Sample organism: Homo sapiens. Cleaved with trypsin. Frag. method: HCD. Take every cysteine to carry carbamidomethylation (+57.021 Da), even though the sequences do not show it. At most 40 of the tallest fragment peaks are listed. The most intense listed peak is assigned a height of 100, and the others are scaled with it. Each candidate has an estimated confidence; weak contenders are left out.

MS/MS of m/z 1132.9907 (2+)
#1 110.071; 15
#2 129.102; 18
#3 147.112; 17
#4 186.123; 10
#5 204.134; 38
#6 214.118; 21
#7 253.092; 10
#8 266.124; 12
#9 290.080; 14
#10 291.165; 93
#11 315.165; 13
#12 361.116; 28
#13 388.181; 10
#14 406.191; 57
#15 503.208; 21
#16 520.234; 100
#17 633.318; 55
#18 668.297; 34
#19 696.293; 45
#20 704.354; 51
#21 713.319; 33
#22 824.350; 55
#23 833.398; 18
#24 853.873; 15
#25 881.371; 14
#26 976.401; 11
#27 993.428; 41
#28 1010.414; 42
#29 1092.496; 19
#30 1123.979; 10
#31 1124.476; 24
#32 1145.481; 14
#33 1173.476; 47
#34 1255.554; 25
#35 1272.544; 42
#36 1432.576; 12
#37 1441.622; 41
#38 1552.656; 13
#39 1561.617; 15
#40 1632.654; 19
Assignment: VNTEDHQGEYVCEALNDSGK
ID confidence: 0.99
Not ruled out: none found
Modifications: only the fixed ones | Calculated mass: 2263.9652 Da | Backbone bonds with an ion: 17 of 19 | From protein: Titin (TTN, Q8WZ42) | Organism: Homo sapiens | Observed mass: 2263.967 Da
Identified fragments:
- immonium H, 110.071
- y1-H2O, 129.102
- y1, 147.112
- a2, 186.123
- y2, 204.134
- b2, 214.118
- int DH, 253.092
- int HQ, 266.124
- int CE, 290.080
- y3, 291.165
- b3, 315.165
- int CEA, 361.116
- y4-H2O, 388.181
- y4, 406.191
- y5-NH3, 503.208
- y5, 520.234
- y6, 633.318
- a6, 668.297
- b6, 696.293
- y7, 704.354
- b7, 824.350
- y8, 833.398
- y15 2+, 853.873
- b8, 881.371
- y9-NH3, 976.401
- y9, 993.428
- b9, 1010.414
- y10, 1092.496
- parent-H2O 2+, 1123.979
- parent-NH3 2+, 1124.476
- a10, 1145.481
- b10, 1173.476
- y11, 1255.554
- b11, 1272.544
- b12, 1432.576
- y13, 1441.622
- y14-NH3, 1552.656
- b13, 1561.617
- b14, 1632.654